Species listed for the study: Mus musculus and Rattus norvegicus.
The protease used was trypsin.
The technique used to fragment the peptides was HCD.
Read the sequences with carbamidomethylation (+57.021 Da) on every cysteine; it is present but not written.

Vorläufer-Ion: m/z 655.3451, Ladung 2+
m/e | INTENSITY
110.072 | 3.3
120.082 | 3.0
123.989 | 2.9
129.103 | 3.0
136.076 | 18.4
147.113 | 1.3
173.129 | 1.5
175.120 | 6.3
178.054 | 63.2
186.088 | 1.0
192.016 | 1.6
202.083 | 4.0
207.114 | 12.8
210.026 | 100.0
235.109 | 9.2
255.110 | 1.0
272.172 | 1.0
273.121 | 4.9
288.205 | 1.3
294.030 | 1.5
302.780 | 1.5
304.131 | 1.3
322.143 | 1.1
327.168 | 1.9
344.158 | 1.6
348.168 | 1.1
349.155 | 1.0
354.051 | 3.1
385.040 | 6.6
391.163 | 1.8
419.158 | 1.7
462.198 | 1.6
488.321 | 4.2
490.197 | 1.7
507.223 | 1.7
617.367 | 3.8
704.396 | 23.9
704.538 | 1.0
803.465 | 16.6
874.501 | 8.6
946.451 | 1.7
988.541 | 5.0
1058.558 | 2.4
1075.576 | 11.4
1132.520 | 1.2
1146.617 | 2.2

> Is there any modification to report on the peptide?
Modifications to report: none.

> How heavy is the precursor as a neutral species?
By the relation M = (m/z − 1.00728) × 2, M is 1308.676 Da.

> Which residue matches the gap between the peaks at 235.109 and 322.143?
Spacing 87.034 -> serine (S), residue mass 87.032.

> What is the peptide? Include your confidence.
YASNAVSESLIR (very strong, 99%)

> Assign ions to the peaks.
136.076  immonium Y
175.120  y1
207.114  a2
235.109  b2
255.110  internal ASN-H2O
273.121  internal ASN
288.205  y2
304.131  b3-H2O
322.143  b3
344.158  internal ASNA
419.158  b4-NH3
488.321  y4
490.197  b5-NH3
507.223  b5
617.367  y5
704.396  y6
803.465  y7
874.501  y8
988.541  y9
1058.558  y10-NH3
1075.576  y10
1146.617  y11